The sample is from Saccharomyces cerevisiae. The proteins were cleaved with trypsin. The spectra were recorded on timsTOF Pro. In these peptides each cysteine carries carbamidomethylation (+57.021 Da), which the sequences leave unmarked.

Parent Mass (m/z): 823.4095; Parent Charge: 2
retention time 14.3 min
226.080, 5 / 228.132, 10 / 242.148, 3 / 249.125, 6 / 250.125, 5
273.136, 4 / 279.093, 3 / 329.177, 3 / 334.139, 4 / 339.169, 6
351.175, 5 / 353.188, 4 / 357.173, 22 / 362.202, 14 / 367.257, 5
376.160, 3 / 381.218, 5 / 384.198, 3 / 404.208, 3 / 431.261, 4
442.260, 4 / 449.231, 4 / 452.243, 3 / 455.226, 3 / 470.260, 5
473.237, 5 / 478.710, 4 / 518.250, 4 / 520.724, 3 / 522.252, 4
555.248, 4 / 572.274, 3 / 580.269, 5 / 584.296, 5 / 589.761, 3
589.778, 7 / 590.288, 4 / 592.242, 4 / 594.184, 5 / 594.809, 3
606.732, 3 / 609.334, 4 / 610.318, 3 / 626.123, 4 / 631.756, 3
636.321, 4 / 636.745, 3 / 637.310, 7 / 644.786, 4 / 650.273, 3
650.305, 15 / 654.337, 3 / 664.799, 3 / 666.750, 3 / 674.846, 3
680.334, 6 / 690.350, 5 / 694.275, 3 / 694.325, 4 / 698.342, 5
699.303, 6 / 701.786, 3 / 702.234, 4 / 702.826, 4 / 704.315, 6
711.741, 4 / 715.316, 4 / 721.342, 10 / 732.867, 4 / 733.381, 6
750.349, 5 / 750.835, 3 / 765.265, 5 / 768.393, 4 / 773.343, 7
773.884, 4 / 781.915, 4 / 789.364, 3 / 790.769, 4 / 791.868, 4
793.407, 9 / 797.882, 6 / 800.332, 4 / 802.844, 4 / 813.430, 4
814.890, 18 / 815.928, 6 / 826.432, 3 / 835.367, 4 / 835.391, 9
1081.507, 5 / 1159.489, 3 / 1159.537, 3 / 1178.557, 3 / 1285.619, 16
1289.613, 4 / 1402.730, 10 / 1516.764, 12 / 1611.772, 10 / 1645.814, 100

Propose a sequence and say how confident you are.
ENILNNLNASNSTNK
Confidence: 0.99
Runners-up: n/a

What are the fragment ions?
1645.814: parent; 357.173: b3; 814.890: parent-NH3++; 650.305: y6; 362.202: y3; 1516.764: y14; 1402.730: y13; 721.342: y7; 793.407: b7-H2O; 835.391: y8; 680.334: b6-H2O; 704.315: y7-NH3; 339.169: b3-H2O; 226.080: b2-H2O; 698.342: b6; 470.260: b4; 580.269: y11-NH3++; 584.296: b5; 1289.613: y12; 636.321: y12-H2O++; 449.231: y4; 442.260: a4; 1159.537: y11-NH3; 329.177: a3; 452.243: b4-H2O

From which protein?
Transcription factor CSR2 (CSR2, Q12734), residues 456 to 470.

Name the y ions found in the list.
y3, y4, y6, y7, y8, y12, y13 and y14.